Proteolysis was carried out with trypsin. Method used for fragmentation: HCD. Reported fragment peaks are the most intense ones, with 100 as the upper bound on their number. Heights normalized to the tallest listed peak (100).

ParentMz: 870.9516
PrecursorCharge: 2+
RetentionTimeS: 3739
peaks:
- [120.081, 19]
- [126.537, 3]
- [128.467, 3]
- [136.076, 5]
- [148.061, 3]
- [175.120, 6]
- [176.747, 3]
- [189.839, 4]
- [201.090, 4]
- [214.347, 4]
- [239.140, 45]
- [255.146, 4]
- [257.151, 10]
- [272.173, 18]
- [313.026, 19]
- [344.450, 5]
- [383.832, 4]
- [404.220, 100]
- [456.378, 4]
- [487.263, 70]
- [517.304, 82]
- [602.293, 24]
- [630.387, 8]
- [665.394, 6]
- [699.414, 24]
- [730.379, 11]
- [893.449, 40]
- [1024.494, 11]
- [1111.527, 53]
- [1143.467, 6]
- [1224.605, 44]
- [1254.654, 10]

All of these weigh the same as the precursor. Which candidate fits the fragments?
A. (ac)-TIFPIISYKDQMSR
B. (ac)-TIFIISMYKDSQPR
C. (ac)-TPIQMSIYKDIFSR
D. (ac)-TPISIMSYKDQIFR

Select B ((ac)-TIFIISMYKDSQPR).

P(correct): 0.99
Ions assigned:
mz,ion
120.081,imm F
136.076,imm Y
175.120,y1
239.140,b2-H2O
255.146,y2-NH3
257.151,b2
272.173,y2
404.220,b3
487.263,y4
517.304,b4
602.293,y5
630.387,b5
699.414,b6-H2O
730.379,y6
893.449,y7
1024.494,y8
1111.527,y9
1224.605,y10
1254.654,b10